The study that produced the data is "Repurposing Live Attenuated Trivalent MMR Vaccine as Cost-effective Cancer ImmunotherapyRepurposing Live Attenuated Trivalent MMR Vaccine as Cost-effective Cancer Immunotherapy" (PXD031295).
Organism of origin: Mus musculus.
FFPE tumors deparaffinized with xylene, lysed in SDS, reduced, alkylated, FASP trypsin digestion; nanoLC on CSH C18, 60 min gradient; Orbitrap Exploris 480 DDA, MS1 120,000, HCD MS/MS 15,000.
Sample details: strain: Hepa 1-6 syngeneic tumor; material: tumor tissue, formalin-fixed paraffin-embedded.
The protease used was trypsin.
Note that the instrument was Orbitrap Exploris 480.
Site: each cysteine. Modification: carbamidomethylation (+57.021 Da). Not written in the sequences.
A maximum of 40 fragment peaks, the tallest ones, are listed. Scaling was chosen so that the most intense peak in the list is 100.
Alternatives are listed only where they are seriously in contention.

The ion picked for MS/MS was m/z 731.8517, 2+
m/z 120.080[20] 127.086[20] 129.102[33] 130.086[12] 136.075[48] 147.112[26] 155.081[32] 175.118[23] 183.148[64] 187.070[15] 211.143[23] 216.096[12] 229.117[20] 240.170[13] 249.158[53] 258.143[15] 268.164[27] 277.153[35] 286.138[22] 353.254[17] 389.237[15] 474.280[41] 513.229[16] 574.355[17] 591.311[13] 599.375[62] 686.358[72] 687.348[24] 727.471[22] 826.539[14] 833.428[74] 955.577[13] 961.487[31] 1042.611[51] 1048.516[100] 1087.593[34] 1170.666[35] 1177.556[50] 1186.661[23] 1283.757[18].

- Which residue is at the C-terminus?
  It is arginine (R).

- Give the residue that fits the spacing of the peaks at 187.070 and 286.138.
  The separation is 99.068, consistent with valine (V) at residue mass 99.068.

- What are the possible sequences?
  ADVESQFPDWIR (0.99)

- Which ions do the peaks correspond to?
  immonium F (120.080) | y1 (175.118) | b2 (187.070) | a3 (258.143) | b3 (286.138) | y3 (474.280) | y5 (686.358) | y6 (833.428) | y7 (961.487) | y8 (1048.516) | y9 (1177.556)
Probably co-isolated: IGPILDNSTLQSEVKPILEK, charge 3, m/z 732.08; its peaks: y1 (147.112) | b3 (268.164) | y3 (389.237) | y5 (599.375) | y6 (727.471) | y7 (826.539) | y8 (955.577) | y9 (1042.611) | y10 (1170.666) | y11 (1283.757)